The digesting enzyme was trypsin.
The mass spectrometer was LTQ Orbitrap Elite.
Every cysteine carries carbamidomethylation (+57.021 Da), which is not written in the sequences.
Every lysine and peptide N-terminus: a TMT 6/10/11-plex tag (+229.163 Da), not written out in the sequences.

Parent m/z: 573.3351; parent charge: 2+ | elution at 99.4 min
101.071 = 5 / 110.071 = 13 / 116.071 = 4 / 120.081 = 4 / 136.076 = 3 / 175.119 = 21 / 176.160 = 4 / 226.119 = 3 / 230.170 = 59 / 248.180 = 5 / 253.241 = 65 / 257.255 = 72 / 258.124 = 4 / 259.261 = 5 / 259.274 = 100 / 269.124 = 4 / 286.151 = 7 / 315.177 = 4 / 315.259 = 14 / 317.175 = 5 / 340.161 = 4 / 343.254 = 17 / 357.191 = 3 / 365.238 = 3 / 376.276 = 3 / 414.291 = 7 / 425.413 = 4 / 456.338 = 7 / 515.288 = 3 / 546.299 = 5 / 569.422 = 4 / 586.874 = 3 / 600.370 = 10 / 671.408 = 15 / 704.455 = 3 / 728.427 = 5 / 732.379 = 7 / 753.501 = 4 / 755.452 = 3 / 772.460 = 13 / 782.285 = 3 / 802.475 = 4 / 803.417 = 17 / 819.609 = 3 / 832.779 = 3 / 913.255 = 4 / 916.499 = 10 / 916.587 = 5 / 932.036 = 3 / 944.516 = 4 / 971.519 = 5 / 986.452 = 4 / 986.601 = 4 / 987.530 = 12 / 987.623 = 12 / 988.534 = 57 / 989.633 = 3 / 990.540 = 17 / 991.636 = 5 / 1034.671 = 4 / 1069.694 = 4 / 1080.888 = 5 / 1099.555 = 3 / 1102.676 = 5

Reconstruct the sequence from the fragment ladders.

Neutral mass 1144.656 Da (precursor m/z 573.3351, 2+).

y ions in order from the C-terminus, measured from water plus a proton (19.018):
y1 175.119: +156.101 = R
y 546.299: +371.180 = an unread stretch
y 732.379: +186.080 = W
y 803.417: +71.038 = A
Subtracting the last y ion from MH+: 342.25 = L/I with the terminal +229.16

Starting from a proton (1.007), the b series reads from the N-terminus:
b1 343.254: +342.247 = L/I with the terminal +229.16
b2 414.291: +71.037 = A
b3 600.370: +186.079 = W
b4 671.408: +71.038 = A
b5 772.460: +101.052 = T
Delta (MH+ - H2O - last b): 355.19 = an unread stretch

Joining the ladders at b 772.460 and y 175.119: 199.09 = a gap that could be A + Q

Partial sequence: LAWAT[gap 199.09]R. Read L as L or I.

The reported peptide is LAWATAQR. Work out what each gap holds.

AQ weighs 199.096, for the gap of 199.09.
The peptide's calculated mass is 1144.656 Da.

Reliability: 99%
Ions assigned: 175.119 y1, 546.299 y5, 732.379 y6, 803.417 y7, 343.254 b1, 414.291 b2, 600.370 b3, 671.408 b4, 772.460 b5, 286.151 y2-NH3, 357.191 y3-NH3, 315.259 a1, 101.071 immonium Q, 230.170 whole tag